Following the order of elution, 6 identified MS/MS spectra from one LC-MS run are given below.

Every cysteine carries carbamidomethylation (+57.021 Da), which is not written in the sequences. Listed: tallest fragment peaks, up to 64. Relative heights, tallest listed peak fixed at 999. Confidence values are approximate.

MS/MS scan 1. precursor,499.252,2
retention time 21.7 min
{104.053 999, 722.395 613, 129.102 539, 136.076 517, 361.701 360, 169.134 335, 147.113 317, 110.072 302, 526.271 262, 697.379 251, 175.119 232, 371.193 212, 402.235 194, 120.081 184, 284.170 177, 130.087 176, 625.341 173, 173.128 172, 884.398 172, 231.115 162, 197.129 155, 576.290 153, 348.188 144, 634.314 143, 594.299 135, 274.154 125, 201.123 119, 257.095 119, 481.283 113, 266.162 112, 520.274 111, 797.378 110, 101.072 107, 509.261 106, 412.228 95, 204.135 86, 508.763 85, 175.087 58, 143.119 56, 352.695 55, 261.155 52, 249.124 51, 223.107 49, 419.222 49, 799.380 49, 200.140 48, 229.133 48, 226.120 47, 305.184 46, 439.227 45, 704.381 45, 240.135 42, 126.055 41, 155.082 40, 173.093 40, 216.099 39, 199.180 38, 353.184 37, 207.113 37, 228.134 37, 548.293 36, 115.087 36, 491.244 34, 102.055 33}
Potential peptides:
- [Carbamyl]-TMPVNGAHK, 90%
PTMs: carbamylation on the N-terminus | Calculated mass: 996.4811 Da | Matched intensity: 46%
Peak annotations: Imm-M = 104.053 | Imm-H = 110.072 | y_1-H2O = 129.102 | y_1-NH3 = 130.087 | y_1 = 147.113 | y_2-H2O = 266.162 | y_2 = 284.170 | y_7-NH3 2+ = 353.184 | y_7 2+ = 361.701 | y_4 = 412.228 | int(PVNGA) = 439.227 | y_5 = 526.271 | int(PVNGAH) = 576.290 | y_6 = 625.341 | y_7 = 722.395

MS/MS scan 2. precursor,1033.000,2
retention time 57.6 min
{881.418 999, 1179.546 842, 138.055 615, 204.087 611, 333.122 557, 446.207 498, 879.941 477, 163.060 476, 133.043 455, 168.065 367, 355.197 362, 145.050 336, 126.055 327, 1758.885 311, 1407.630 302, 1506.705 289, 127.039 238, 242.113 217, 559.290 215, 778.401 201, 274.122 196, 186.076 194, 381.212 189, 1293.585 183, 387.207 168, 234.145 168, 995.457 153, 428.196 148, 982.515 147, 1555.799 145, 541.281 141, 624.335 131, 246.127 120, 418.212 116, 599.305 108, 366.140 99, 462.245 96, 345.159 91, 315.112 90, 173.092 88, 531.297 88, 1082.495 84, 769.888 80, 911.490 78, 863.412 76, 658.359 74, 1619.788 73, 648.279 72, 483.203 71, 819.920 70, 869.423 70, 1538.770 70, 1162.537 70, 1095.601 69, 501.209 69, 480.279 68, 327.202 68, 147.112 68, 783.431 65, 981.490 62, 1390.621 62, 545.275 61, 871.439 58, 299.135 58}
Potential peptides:
- TACLIVNNPSNPCGSVFSK, 99%
PTMs: only the fixed ones | Calculated mass: 2063.9768 Da | Matched intensity: 53%
Peak annotations: Imm-C(cam) = 133.043 | y_1 = 147.112 | b_2 = 173.092 | y_2 = 234.145 | int(CL-CO) = 246.127 | int(CL) = 274.122 | int(NPS) = 299.135 | b_3-H2O = 315.112 | int(IVN) = 327.202 | b_3 = 333.122 | int(ACL) = 345.159 | y_3 = 381.212 | int(CLI) = 387.207 | a_4 = 418.212 | b_4-H2O = 428.196 | b_4 = 446.207 | y_4 = 480.279 | int(PCGSV) = 501.209 | a_5 = 531.297 | b_5-H2O = 541.281 | b_5 = 559.290 | y_6 = 624.335 | int(PCGSVF) = 648.279 | b_6 = 658.359 | y_8-H2O = 863.412 | b_8-NH3 = 869.423 | y_8 = 881.418 | y_9 = 995.457 | y_10 = 1082.495 | y_11 = 1179.546 | y_12 = 1293.585 | y_13 = 1407.630 | y_14 = 1506.705 | y_15 = 1619.788

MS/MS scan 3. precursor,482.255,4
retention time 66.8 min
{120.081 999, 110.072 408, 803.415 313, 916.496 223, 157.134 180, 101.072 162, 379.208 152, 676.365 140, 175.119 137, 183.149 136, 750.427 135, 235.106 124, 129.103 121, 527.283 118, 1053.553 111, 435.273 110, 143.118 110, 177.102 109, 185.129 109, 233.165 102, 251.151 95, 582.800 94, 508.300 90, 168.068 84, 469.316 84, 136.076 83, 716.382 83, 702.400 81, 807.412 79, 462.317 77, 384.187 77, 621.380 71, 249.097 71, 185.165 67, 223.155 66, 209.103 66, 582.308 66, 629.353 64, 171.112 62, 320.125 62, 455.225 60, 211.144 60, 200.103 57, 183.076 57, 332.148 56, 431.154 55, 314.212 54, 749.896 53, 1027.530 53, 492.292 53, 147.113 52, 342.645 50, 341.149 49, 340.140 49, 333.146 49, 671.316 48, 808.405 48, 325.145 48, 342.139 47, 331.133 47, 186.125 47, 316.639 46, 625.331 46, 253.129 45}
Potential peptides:
- IAQN[Deamidated]FGLQHLSSGHFLR, 90%
- IAQ[Deamidated]NFGLQHLSSGHFLR, 10%
Same sequence; the site is what is uncertain.
PTMs: deamidation on N4 | Calculated mass: 1924.9908 Da | Matched intensity: 61%
Peak annotations for the leading candidate: Imm-Q = 101.072 | Imm-H = 110.072 | Imm-F = 120.081 | int(GL-CO) = 143.118 | a_2 = 157.134 | int(GL) = 171.112 | y_1 = 175.119 | b_2 = 185.129 | int(AQ) = 200.103 | int(HL-CO) = 223.155 | int(HL) = 251.151 | int(N[Deamidated]FG) = 320.125 | int(LQH) = 379.208 | y_3 = 435.273 | int(LQHL) = 492.292 | y_9 2+ = 527.283 | y_10-H2O 2+ = 582.308 | y_10-NH3 2+ = 582.800 | y_5 = 629.353 | y_12 2+ = 676.365 | y_6 = 716.382 | y_13 2+ = 749.896 | y_7 = 803.415 | y_14 2+ = 807.412 | y_8 = 916.496 | y_9 = 1053.553

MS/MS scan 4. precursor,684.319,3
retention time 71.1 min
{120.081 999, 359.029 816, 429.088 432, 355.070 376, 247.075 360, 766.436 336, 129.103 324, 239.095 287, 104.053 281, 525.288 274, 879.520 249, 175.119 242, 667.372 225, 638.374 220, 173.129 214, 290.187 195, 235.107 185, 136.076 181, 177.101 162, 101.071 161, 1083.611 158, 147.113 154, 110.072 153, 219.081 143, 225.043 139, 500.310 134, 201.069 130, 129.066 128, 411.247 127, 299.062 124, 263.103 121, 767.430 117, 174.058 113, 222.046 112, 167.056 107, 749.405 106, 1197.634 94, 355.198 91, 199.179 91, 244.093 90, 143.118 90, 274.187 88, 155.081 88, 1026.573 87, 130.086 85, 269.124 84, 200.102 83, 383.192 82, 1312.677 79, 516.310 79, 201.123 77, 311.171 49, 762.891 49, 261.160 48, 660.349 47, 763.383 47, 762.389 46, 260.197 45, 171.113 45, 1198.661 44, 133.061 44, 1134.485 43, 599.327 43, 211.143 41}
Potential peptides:
- MDFDQTDNGFLQLNHVR as its M+1 isotope, 90%
PTMs: none | Calculated mass: 2048.9374 Da | Matched intensity: 40%
Peak annotations: Imm-Q = 101.071 | Imm-M = 104.053 | Imm-H = 110.072 | Imm-F = 120.081 | y_1 = 175.119 | a_2 = 219.081 | b_2 = 247.075 | y_2 = 274.187 | y_3 = 411.247 | y_4 = 525.288 | y_10 2+ = 599.327 | y_5 = 638.374 | y_6-NH3 = 749.405 | y_13-H2O 2+ = 762.389 | y_13-NH3 2+ = 762.891 | y_6 = 766.436 | y_7 = 879.520 | y_8 = 1026.573 | y_9 = 1083.611 | y_11 = 1312.677

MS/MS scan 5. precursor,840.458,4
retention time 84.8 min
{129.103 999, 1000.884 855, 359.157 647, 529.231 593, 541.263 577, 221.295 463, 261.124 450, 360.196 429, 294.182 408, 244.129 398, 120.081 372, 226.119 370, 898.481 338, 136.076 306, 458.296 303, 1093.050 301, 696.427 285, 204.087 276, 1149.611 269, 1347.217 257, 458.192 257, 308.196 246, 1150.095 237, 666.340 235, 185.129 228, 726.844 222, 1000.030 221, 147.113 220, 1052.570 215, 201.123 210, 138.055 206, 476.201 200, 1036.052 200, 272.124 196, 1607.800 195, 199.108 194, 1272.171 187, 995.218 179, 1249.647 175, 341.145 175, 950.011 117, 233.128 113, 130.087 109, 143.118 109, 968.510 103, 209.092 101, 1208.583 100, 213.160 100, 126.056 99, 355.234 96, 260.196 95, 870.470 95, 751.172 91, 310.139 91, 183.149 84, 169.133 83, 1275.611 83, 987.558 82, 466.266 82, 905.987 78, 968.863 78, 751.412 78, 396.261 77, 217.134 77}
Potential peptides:
- DKDPPIPVAKIDATSASVLASRFDVSGYPTIK, 90%
PTMs: none | Calculated mass: 3357.7820 Da | Matched intensity: 46%
Peak annotations: Imm-F = 120.081 | y_1-H2O = 129.103 | y_1-NH3 = 130.087 | Imm-Y = 136.076 | y_1 = 147.113 | b_2-H2O = 226.119 | b_2 = 244.129 | y_2 = 260.196 | int(PPI) = 308.196 | int(DPP) = 310.139 | b_3-H2O = 341.145 | b_3 = 359.157 | int(PVAK) = 396.261 | y_4 = 458.296 | b_6 = 666.340 | y_16 2+ = 870.470 | y_26 3+ = 898.481 | y_17 2+ = 905.987 | y_19 2+ = 1000.030 | y_29 3+ = 1000.884 | y_21 2+ = 1093.050 | y_22 2+ = 1149.611 | y_26 2+ = 1347.217

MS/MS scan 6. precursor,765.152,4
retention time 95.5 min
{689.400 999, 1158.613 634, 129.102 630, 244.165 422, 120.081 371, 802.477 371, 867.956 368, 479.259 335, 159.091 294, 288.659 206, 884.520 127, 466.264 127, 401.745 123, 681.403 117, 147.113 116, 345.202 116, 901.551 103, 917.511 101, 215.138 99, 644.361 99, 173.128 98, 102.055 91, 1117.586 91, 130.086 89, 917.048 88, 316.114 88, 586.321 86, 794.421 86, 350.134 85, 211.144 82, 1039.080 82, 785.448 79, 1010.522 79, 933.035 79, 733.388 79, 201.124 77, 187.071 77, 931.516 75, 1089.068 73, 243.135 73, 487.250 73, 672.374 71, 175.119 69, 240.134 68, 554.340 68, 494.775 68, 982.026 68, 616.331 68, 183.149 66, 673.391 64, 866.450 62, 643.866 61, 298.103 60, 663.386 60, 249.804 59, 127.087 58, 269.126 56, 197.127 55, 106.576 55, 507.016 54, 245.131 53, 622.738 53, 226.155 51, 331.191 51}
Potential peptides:
- [Carbamyl]-M[Oxidation]PGQLPILEGEVFDSVKPGLSAFVDQPK, 90%
PTMs: carbamylation on the N-terminus and oxidation on M1 | Calculated mass: 3056.5529 Da | Matched intensity: 38%
Peak annotations: Imm-E = 102.055 | Imm-F = 120.081 | y_1-H2O = 129.102 | y_1-NH3 = 130.086 | y_1 = 147.113 | y_2-H2O = 226.155 | y_2 = 244.165 | int(EGE-H2O) = 298.103 | int(EGE) = 316.114 | int(FDS) = 350.134 | y_4 = 487.250 | y_5 = 586.321 | y_6 = 733.388 | y_15 2+ = 794.421 | y_16 2+ = 867.956 | y_19 2+ = 1010.522 | y_11 = 1158.613

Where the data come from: The sample analysed here came from Homo sapiens. Sample details: material: liver tissue; method: LC-MS/MS, Q Exactive HF. Protease: trypsin. Ions fragmented via HCD.